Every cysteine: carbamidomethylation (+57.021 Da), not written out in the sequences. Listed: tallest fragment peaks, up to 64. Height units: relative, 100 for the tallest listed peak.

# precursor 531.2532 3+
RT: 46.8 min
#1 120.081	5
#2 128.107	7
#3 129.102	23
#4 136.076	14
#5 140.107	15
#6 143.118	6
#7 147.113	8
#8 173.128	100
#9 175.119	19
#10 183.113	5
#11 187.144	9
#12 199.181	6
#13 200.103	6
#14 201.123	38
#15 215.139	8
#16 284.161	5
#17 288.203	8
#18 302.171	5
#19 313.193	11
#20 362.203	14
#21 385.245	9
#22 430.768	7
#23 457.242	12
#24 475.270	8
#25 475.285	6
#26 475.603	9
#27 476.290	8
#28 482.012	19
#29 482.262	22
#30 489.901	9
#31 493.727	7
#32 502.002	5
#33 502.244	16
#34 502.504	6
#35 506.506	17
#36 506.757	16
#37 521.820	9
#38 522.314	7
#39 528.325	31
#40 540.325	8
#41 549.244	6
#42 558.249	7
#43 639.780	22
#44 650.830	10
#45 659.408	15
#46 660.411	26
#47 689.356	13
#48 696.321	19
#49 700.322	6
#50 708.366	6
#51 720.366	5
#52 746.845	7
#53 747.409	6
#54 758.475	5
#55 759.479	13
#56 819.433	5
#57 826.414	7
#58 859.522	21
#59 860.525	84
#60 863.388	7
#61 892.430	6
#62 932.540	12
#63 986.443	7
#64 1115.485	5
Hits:
  VTLYECHSQGEIR (confidence 99%)
Elemental formula: C67H106N20O23S | Precursor mass error: -5.2 ppm | Share of listed intensity explained: 35% | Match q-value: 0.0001 | From protein: Polycomb protein EED (EED, O75530) | Location: 121-133 | Organism: Homo sapiens | Neutral mass: 1590.738 Da | Order not fixed by the main ion series: S8-E11
Identified fragments:
* 136.076 = imm. Y
* 173.128 = a(2)+
* 175.119 = y(1)+
* 183.113 = b(2)-H2O+
* 201.123 = b(2)+
* 288.203 = y(2)+
* 457.242 = y(4)-NH3+
* 493.727 = y(8)++
* 549.244 = y(9)-H2O++
* 558.249 = y(9)++
* 639.780 = y(10)++
* 689.356 = y(6)+
* 696.321 = y(11)++
* 700.322 = b(12)-H2O++
* 746.845 = y(12)++
* 826.414 = y(7)+
* 986.443 = y(8)+
* 1115.485 = y(9)+

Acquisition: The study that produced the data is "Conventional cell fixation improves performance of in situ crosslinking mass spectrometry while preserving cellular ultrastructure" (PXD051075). Species listed for the study: Escherichia coli and Homo sapiens. Sample conditions: strain: A549; material: cells; treatment: 4% formaldehyde fixation; dose: 1 mM labeling reagent; time: 30 min labeling; medium: Ham's F-12K with 10% FBS. Peptides were generated by digestion with trypsin. Measured on Orbitrap Eclipse (HCD).